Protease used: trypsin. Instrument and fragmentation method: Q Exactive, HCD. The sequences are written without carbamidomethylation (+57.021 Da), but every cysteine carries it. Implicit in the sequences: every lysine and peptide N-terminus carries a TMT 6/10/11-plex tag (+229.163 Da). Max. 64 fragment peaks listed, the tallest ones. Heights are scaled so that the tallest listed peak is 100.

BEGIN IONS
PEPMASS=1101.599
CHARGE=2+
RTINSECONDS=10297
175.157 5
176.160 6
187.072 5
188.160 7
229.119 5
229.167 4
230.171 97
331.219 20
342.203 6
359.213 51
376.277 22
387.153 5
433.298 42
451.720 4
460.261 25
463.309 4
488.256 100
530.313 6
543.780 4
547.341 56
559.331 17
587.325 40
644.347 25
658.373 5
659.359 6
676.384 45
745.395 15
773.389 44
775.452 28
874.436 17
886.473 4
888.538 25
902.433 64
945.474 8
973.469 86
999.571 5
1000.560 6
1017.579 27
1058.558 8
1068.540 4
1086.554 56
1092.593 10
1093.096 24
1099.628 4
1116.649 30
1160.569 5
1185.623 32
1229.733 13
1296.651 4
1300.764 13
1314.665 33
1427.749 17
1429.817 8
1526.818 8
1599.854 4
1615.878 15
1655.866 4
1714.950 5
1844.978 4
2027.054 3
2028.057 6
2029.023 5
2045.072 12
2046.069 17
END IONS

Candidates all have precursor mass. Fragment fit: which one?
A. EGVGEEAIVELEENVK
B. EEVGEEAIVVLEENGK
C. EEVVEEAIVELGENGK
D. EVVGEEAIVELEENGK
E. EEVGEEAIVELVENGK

E, that is, EEVGEEAIVELVENGK. Counting the matched b and y ions gives 2 for A, 22 for B, 11 for C, 7 for D and 26 for E.

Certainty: high
Interpreted peaks: 187.072 [int(GE)]; 229.119 [int(EV)]; 230.171 [cleaved tag]; 331.219 [a1]; 342.203 [int(IVE)]; 359.213 [b1]; 376.277 [y1]; 387.153 [int(GEEA)]; 433.298 [y2]; 460.261 [a2]; 488.256 [b2]; 530.313 [y3-NH3]; 547.341 [y3]; 559.331 [a3]; 587.325 [b3]; 644.347 [b4]; 658.373 [y4-H2O]; 659.359 [y4-NH3]; 676.384 [y4]; 745.395 [a5]; 773.389 [b5]; 775.452 [y5]; 874.436 [a6]; 888.538 [y6]; 902.433 [b6]; 945.474 [a7]; 973.469 [b7]; 999.571 [y7-H2O]; 1000.560 [y7-NH3]; 1017.579 [y7]; 1058.558 [a8]; 1068.540 [b8-H2O]; 1086.554 [b8]; 1092.593 [precursor-H2O++]; 1093.096 [precursor-NH3++]; 1099.628 [y8-NH3]; 1116.649 [y8]; 1185.623 [b9]; 1229.733 [y9]; 1296.651 [b10-H2O]; 1300.764 [y10]; 1314.665 [b10]; 1427.749 [b11]; 1429.817 [y11]; 1526.818 [b12]; 1615.878 [y13]; 1655.866 [b13]; 1714.950 [y14]